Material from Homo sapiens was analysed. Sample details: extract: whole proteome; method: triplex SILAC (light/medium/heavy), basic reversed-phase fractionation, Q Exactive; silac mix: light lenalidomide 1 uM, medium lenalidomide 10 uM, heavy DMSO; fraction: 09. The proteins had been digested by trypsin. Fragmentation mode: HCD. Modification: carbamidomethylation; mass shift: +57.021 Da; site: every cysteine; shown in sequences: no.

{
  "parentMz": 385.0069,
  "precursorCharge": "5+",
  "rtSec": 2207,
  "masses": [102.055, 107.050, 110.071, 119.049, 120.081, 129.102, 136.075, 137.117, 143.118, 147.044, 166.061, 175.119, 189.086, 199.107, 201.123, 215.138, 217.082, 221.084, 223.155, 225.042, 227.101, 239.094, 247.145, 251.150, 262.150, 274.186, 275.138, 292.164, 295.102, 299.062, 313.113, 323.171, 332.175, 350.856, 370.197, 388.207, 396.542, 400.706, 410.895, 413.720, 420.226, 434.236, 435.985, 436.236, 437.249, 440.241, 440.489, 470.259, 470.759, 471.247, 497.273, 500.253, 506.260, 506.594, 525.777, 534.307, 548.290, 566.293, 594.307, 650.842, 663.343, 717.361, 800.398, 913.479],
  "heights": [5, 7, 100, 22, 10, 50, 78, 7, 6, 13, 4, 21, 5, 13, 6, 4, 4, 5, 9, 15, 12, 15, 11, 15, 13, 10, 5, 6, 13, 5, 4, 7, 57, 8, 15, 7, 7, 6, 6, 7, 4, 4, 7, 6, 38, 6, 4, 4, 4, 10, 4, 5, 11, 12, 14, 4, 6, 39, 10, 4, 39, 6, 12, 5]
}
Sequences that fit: {"YKLSEIHHLHPEYVR": "99%"}
Molecular formula: C89H133N25O23; Theoretical neutral mass: 1920.0006 Da; Bonds covered: 12 of 14; Protein: Zinc finger CCCH-type antiviral protein 1 (ZC3HAV1, Q7Z2W4); Location: 728-742; Measured neutral mass: 1919.998 Da
Fragment annotation:
ion	m/z
Imm-E	102.055
Imm-H	110.071
Imm-Y	136.075
y1	175.119
internal SE-CO	189.086
internal PE-CO	199.107
internal LS	201.123
internal SE	217.082
internal IH-CO	223.155
internal PE	227.101
internal IH	251.150
y2	274.186
b2-NH3	275.138
b2	292.164
y5-H2O++	323.171
y5++	332.175
y8+++	350.856
internal IHH	388.207
y9+++	396.542
y6++	400.706
b10+++	420.226
y10+++	434.236
b7++	436.236
y3	437.249
y12+++	506.260
y12+++ iso1	506.594
y8++	525.777
y4-H2O	548.290
y4	566.293
y9++	594.307
y10++	650.842
y5	663.343
y6	800.398
y7	913.479